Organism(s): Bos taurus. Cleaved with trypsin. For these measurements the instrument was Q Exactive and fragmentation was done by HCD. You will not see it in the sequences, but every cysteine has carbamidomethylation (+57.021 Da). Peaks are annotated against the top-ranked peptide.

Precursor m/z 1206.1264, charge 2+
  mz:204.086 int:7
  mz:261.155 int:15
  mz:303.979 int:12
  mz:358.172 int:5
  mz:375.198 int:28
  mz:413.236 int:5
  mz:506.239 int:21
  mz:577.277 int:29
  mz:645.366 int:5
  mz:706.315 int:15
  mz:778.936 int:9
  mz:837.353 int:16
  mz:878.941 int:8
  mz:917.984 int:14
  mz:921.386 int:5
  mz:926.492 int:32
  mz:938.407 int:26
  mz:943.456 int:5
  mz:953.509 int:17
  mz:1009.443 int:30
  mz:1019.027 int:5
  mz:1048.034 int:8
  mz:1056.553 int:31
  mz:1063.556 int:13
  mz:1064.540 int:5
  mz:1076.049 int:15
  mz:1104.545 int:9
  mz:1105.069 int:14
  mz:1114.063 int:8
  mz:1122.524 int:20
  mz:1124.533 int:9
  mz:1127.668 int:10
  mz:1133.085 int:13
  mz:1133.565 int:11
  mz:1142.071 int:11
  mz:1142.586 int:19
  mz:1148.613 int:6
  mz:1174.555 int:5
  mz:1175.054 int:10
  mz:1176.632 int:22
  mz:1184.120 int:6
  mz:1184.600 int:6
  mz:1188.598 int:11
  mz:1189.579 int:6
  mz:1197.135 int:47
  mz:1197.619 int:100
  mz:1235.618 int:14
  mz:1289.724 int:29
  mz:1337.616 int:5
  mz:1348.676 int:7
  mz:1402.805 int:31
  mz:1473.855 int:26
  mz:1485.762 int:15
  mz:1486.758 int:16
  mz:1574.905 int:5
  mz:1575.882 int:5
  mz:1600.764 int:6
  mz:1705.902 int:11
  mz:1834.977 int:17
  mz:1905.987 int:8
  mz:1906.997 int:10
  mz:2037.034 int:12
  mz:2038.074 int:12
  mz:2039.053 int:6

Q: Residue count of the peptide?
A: 22 residues in total.

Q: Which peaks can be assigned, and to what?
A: 261.16 [y3], 358.17 [y4-NH3], 375.20 [y4], 413.24 [b4], 506.24 [y5], 577.28 [y6], 645.37 [b11^2+], 706.32 [y7], 778.94 [b14-H2O^2+], 837.35 [y8], 878.94 [y16^2+], 917.98 [b16^2+], 921.39 [y9-NH3], 926.49 [b8], 938.41 [y9], 943.46 [y17^2+], 953.51 [b17^2+], 1009.44 [y10], 1019.03 [b18^2+], 1048.03 [y19-NH3^2+], 1056.55 [y19^2+], 1063.56 [b9], 1076.05 [b19^2+], 1104.55 [b20^2+], 1105.07 [y20-H2O^2+], 1114.06 [y20^2+], 1122.52 [y11], 1133.09 [b21^2+], 1176.63 [b10], 1197.14 [parent-H2O^2+], 1197.62 [parent-NH3^2+], 1235.62 [y12], 1289.72 [b11], 1348.68 [y13], 1402.81 [b12], 1473.86 [b13], 1485.76 [y14], 1486.76 [y14 iso1], 1574.91 [b14], 1600.76 [y15], 1705.90 [b15], 1834.98 [b16], 1905.99 [b17], 1907.00 [b17 iso1], 2037.03 [b18]

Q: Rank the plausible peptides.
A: LADLIERDHLLLATMEAMNGGK (confidence 99%)

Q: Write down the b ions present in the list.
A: b4, b8, b9, b10, b11, b12, b13, b14, b15, b16, b17, b18, b19, b20 and b21.

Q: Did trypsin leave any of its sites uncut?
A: 1; cleavage was missed after R7.

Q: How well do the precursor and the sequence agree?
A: Expected m/z 1206.1247; deviation +1.4 ppm.